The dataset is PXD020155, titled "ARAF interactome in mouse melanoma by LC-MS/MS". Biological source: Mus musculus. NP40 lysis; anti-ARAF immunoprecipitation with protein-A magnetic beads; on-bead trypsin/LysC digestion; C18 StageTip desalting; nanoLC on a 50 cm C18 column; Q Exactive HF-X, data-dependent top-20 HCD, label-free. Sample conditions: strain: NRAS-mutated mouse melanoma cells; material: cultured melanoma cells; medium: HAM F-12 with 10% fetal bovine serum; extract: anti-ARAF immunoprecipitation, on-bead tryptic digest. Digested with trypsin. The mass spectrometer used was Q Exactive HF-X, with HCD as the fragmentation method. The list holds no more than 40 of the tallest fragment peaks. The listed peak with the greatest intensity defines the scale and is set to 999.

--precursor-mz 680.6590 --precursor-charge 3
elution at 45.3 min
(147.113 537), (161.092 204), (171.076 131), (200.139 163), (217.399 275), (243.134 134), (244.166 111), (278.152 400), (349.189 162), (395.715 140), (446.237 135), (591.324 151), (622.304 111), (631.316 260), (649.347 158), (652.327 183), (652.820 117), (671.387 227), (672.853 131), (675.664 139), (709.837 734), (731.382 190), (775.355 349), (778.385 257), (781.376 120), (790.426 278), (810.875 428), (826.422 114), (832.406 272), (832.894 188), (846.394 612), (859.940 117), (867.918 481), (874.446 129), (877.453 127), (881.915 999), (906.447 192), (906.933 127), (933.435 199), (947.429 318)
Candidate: ARLAEQAERYDDMAAAMK
ID confidence: fairly high, 90%
Mods: none; Intensity explained: 48%; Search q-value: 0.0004; Species: Mus musculus; Neutral mass: 2038.955 Da
Assignments: 147.11 = y1, 278.15 = y2, 349.19 = y3, 622.30 = y6, 652.33 = b11(2+), 709.84 = b12(2+), 775.36 = b13(2+), 810.88 = b14(2+), 846.39 = b15(2+), 881.92 = b16(2+), 947.43 = b17(2+)